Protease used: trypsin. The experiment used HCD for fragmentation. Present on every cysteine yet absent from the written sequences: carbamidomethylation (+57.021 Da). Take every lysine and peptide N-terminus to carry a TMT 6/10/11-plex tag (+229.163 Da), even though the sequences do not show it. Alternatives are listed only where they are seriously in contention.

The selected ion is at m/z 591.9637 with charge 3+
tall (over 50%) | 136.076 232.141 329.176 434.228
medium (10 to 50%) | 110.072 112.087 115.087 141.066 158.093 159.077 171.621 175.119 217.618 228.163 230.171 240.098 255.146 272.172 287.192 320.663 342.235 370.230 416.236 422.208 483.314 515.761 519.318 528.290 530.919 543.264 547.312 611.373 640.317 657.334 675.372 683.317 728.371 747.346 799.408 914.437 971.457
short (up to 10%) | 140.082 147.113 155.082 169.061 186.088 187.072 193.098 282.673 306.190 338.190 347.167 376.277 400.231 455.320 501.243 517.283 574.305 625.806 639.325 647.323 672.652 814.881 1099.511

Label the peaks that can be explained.
175.119,y(1) +R
272.172,y(2) +P
400.231,y(3) +Q
528.290,y(4) +Q
657.334,y(5) +E
728.371,y(6) +A
799.408,y(7) +A
914.437,y(8) +D
971.457,y(9) +G
1099.511,y(10) +Q
287.192,b(1) +G
434.228,b(2) +M[Oxidation]
547.312,b(3) +L
675.372,b(4) +Q
158.093,y(1)-NH3
255.146,y(2)-NH3
639.325,y(5)-H2O
370.230,b(2)-CH4SO
483.314,b(3)-CH4SO
611.373,b(4)-CH4SO
519.318,a(3)
159.077,internal DA-CO
186.088,internal QG
187.072,internal DA
112.087,R-NH3 immonium
230.171,cleaved tag

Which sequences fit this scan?
GM[Oxidation]LQQGDAAEQQPR, 99%

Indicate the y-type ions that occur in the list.
y1, y2, y3, y4, y5, y6, y7, y8, y9 and y10.

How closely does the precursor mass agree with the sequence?
The calculated m/z is 591.9632, so the error is +0.8 ppm.

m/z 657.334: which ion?
m/z 657.334 represents y(5), namely the last 5 residues (EQQPR), charge 1+.

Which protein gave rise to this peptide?
Septin-interacting protein 1 (sip1, Q9Y103), residues 476 to 489.